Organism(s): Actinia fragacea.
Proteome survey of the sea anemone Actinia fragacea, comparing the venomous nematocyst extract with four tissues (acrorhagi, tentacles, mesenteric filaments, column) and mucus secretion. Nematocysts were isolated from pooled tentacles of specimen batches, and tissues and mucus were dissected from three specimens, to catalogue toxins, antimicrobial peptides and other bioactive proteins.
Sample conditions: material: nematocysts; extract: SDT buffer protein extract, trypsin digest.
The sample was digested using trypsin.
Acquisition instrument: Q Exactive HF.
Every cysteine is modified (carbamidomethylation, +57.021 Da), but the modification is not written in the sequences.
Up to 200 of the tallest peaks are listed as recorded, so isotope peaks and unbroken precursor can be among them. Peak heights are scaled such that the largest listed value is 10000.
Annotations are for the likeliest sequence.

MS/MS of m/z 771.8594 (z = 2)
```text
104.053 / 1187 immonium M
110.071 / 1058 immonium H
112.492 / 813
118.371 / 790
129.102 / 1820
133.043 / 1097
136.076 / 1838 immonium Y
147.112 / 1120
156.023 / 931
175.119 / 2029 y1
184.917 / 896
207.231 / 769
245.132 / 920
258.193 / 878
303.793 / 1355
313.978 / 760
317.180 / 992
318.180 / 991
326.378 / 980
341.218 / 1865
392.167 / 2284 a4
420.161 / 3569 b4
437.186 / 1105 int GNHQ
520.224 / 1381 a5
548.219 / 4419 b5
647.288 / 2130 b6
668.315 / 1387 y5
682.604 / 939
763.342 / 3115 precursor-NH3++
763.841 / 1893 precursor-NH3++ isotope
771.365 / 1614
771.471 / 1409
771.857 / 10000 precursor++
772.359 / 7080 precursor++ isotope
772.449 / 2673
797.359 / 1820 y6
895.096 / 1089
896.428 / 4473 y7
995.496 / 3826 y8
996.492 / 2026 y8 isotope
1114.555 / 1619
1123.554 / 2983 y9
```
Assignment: (pyro)-QGNHQVVEMAYQR (99%)
Mods: cyclisation to pyroglutamate on the N-terminus
Formula: C65H99N21O21S
Precursor mass error: -0.2 ppm
Bond coverage: 6 of 12
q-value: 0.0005
Precursor neutral mass: 1541.704 Da
Residues whose order the peaks leave open: Q1-H4, M9-Q12